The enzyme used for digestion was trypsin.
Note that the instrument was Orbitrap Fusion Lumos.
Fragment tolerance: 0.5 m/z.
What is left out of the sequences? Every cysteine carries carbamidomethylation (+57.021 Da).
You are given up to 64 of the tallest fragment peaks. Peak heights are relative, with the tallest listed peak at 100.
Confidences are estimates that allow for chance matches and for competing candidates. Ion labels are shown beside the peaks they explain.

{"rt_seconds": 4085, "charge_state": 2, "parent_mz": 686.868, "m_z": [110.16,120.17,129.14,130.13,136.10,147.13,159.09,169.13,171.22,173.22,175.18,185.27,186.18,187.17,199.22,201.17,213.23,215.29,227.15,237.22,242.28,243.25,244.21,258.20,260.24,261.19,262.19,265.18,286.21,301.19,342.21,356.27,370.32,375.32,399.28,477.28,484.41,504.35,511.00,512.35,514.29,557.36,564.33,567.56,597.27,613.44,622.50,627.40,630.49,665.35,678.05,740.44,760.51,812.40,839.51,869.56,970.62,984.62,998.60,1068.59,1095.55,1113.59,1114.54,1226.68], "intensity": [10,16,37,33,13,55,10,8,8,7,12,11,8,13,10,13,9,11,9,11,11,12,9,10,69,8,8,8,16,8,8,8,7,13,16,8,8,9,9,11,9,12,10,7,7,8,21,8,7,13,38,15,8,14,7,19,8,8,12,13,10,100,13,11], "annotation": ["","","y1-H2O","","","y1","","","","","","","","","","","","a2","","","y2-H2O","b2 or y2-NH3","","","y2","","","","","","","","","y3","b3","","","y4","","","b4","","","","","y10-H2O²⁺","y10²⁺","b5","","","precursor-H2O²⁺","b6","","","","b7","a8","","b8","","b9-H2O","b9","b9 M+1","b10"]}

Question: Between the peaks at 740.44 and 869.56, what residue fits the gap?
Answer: The gap equals 129.12 and corresponds to glutamate (E), which has a residue mass of 129.04.

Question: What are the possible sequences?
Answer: ELRDLLEEDIK, probability 0.99

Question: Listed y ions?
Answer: y1, y2, y3, y4 and y10.

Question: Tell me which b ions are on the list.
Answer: b3, b4, b5, b6, b7, b8, b9 and b10.